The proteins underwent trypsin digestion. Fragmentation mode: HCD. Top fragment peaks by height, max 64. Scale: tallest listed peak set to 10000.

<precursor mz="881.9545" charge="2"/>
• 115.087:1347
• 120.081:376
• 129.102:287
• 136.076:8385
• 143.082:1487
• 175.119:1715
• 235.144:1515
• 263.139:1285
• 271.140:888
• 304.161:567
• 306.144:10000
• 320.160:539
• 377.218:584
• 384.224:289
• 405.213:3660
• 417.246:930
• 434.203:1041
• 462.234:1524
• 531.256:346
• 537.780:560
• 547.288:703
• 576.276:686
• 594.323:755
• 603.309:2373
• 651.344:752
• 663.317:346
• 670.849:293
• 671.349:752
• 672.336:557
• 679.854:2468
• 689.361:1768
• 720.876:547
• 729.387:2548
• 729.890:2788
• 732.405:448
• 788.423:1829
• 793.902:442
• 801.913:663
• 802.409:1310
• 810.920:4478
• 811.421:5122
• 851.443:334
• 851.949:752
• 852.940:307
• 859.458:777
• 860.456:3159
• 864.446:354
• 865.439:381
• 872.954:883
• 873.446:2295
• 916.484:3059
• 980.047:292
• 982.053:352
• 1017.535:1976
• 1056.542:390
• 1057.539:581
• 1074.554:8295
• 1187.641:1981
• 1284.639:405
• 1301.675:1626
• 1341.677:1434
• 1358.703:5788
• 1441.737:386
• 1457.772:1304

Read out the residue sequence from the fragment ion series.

For the precursor at m/z 881.9545 in charge state 2+, the neutral mass is 1761.894 Da.

The y series is read from the C-terminus and starts from water plus a proton (19.018):
y1 175.119: +156.101 = R
y2 304.161: +129.042 = E
y3 417.246: +113.085 = L/I
y ion 603.309: +186.063 = possibly W, or A + D, or E + G (order not shown)
y ion 788.423: +185.114 = possibly G + K (order not shown)
y ion 859.458: +71.035 = A
y ion 916.484: +57.026 = G
y ion 1017.535: +101.051 = T
y ion 1074.554: +57.019 = G
y ion 1187.641: +113.087 = L/I
y ion 1301.675: +114.034 = N
y ion 1358.703: +57.028 = G
y ion 1457.772: +99.069 = V
Spacing between the final y ion and MH+: 305.13 = a gap (residues unknown)

Reading from the N-terminal end, the b series starts at a proton (1.007):
b ion 143.082: +142.075 = a mass that would fit A + A
b ion 306.144: +163.062 = Y
b ion 405.213: +99.069 = V
b ion 462.234: +57.021 = G
b ion 576.276: +114.042 = N
b ion 689.361: +113.085 = L/I

Sequence with mass gaps: [gap 142.075]YVGNLGTGA[gap 185.114][gap 186.063]LER. Read L as L or I.

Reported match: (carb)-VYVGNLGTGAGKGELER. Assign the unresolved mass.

142.075 = (carb)-V (calculated 142.074)
185.114 = GK (calculated 185.116)
186.063 = GE (calculated 186.064)
The whole peptide comes to 1761.901 Da, against 1761.894 measured.

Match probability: 99%
Annotated peaks: y_1 = 175.119; y_2 = 304.161; y_3 = 417.246; y_5 = 603.309; y_7 = 788.423; y_8 = 859.458; y_9 = 916.484; y_10 = 1017.535; y_11 = 1074.554; y_11++ = 537.780; y_12 = 1187.641; y_12++ = 594.323; y_13 = 1301.675; y_13++ = 651.344; y_14 = 1358.703; y_14++ = 679.854; y_15 = 1457.772; y_15++ = 729.387; y_16++ = 810.920; b_1 = 143.082; b_2 = 306.144; b_3 = 405.213; b_4 = 462.234; b_5 = 576.276; b_6 = 689.361; y_11-H2O = 1056.542; y_14-NH3 = 1341.677; y_14-H2O++ = 670.849; y_15-NH3++ = 720.876; y_16-H2O++ = 801.913; y_16-NH3++ = 802.409; b_6-H2O = 671.349; b_6-NH3 = 672.336; b_15-H2O = 1441.737; a_1 = 115.087; a_3 = 377.218; p-H2O++ = 872.954; p-NH3++ = 873.446; internal YV-CO = 235.144; internal YV = 263.139; internal VGN = 271.140; internal YVG = 320.160; internal VGNL = 384.224; internal YVGN = 434.203; Y immonium = 136.076; y_15++ isotope = 729.890; y_16++ isotope = 811.421